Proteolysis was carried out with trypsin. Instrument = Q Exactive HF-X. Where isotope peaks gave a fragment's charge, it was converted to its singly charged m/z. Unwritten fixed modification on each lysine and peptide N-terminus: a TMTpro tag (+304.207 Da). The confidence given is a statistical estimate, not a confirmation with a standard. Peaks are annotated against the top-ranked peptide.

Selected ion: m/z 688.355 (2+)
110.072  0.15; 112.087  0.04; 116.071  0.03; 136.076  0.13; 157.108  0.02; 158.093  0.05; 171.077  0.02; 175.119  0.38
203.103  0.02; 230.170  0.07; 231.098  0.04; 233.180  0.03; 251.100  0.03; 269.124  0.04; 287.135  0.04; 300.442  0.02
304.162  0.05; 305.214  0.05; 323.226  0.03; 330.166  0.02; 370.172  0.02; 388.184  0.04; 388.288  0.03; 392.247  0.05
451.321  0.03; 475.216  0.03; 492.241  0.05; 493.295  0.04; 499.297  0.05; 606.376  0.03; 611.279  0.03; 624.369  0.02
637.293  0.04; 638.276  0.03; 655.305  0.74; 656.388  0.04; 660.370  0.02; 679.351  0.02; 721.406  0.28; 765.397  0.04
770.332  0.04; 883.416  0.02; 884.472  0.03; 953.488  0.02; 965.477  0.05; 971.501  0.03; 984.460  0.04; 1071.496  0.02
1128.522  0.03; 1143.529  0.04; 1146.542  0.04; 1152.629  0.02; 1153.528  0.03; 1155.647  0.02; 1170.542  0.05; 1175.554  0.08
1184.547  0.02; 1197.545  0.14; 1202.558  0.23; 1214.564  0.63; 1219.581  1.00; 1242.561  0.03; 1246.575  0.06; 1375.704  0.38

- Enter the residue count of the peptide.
  It has 9 residues.

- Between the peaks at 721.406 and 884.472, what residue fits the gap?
  With a residue mass of 163.063, tyrosine (Y) matches the gap of 163.066.

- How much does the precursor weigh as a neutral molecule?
  The value is 1374.695 Da, the product of (m/z − 1.00728) and 2.

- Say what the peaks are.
  112.087 (immonium R-NH3), 136.076 (immonium Y), 157.108 (y_1-H2O), 158.093 (y_1-NH3), 175.119 (y_1), 287.135 (y_2-NH3), 304.162 (y_2), 305.214 (whole tag), 330.166 (internal-TLD), 388.184 (y_3-NH3), 392.247 (b_1), 475.216 (y_4-NH3), 492.241 (y_4), 493.295 (b_2), 606.376 (b_3), 637.293 (y_5-H2O), 638.276 (y_5-NH3), 655.305 (y_5), 679.351 (precursor-H2O++), 721.406 (b_4), 770.332 (y_6), 883.416 (y_7), 884.472 (b_5), 953.488 (b_6-H2O), 971.501 (b_6), 984.460 (y_8), 1375.704 (precursor)

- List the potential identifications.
  STLDYSTER
Confidence: confident

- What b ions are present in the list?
  b1, b2, b3, b4, b5 and b6.

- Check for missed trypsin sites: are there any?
  None.